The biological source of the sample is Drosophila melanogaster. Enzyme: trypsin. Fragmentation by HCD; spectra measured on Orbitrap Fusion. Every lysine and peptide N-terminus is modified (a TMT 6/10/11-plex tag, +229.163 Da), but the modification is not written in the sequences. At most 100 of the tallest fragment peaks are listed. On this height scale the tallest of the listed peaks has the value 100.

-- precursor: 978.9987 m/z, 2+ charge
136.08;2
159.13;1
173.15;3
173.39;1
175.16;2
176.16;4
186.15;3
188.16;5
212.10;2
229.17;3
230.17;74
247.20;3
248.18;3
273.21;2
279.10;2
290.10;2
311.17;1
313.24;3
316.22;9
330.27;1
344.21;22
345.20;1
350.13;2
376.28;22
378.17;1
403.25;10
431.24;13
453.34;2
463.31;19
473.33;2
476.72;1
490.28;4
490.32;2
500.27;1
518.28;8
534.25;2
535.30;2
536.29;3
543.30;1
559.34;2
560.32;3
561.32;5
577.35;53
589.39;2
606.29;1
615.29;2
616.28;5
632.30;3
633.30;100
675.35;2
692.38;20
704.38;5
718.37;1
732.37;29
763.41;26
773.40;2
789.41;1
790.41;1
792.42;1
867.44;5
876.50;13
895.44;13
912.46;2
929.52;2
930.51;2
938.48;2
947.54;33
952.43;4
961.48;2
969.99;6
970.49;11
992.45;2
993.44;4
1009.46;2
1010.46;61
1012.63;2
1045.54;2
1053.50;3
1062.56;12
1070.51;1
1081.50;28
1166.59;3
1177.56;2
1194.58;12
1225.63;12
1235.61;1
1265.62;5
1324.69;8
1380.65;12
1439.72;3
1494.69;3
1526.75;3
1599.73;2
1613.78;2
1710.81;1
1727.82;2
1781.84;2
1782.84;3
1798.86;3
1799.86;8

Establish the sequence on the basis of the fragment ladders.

The precursor at m/z 978.9987 with charge 2+ has a neutral mass of 1955.983 Da.

y ladder from the C-terminus, baseline water + proton = 19.018:
y1 376.28: +357.26 = K(+229.16)
y2 463.31: +87.03 = S
y3 577.35: +114.04 = N
y4 692.38: +115.03 = D
y5 763.41: +71.03 = A
y6 876.50: +113.09 = L/I
y7 947.54: +71.04 = A
y8 1062.56: +115.02 = D
y9 1225.63: +163.07 = Y
y10 1324.69: +99.06 = V
y11 1439.72: +115.03 = D
y12 1526.75: +87.03 = S
y13 1613.78: +87.03 = S
From the last y ion to the intact peptide (MH+): 343.21 = N with the terminal +229.16

b ladder (N-terminus first), start = proton (1.007):
b1 344.21: +343.20 = N with the terminal +229.16
b2 431.24: +87.03 = S
b3 518.28: +87.04 = S
b4 633.30: +115.02 = D
b5 732.37: +99.07 = V
b6 895.44: +163.07 = Y
b7 1010.46: +115.02 = D
b8 1081.50: +71.04 = A
b9 1194.58: +113.08 = L/I
b10 1265.62: +71.04 = A
b11 1380.65: +115.03 = D
b12 1494.69: +114.04 = N
From the final b ion to the whole peptide (MH+ minus water): 444.29 = perhaps K(+229.16) + S (order unknown)

Record: peptide NSSDVYDALADNSK, matched; mass 1955.984 Da, calculated. The mass differences alone cannot distinguish L from I.

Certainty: 0.99
Assignments: 633.30 (b4) | 230.17 (cleaved tag) | 1010.46 (b7) | 577.35 (y3) | 947.54 (y7) | 732.37 (b5) | 1081.50 (b8) | 763.41 (y5) | 376.28 (y1) | 344.21 (b1) | 692.38 (y4) | 463.31 (y2) | 431.24 (b2) | 876.50 (y6) | 895.44 (b6) | 1194.58 (b9) | 1062.56 (y8) | 1380.65 (b11) | 1225.63 (y9) | 970.49 (precursor-NH3^2) | 403.25 (a2) | 316.22 (a1) | 1324.69 (y10) | 518.28 (b3) | 969.99 (precursor-H2O^2) | 1265.62 (b10) | 704.38 (a5) | 867.44 (a6) | 616.28 (b4-NH3) | 490.28 (a3) | 993.44 (b7-NH3) | 560.32 (y3-NH3) | 1053.50 (a8) | 1494.69 (b12) | 1166.59 (a9) | 1526.75 (y12) | 1439.72 (y11) | 930.51 (y7-NH3) | 992.45 (b7-H2O) | 1613.78 (y13) | 675.35 (y4-NH3) | 615.29 (b4-H2O) | 1045.54 (y8-NH3) | 279.10 (int(YD)) | 136.08 (Imm-Y) | 350.13 (int(YDA)) | 559.34 (y3-H2O) | 1177.56 (b9-NH3) | 290.10 (int(SSD)) | 929.52 (y7-H2O) | 500.27 (b3-H2O) | 378.17 (int(DVY))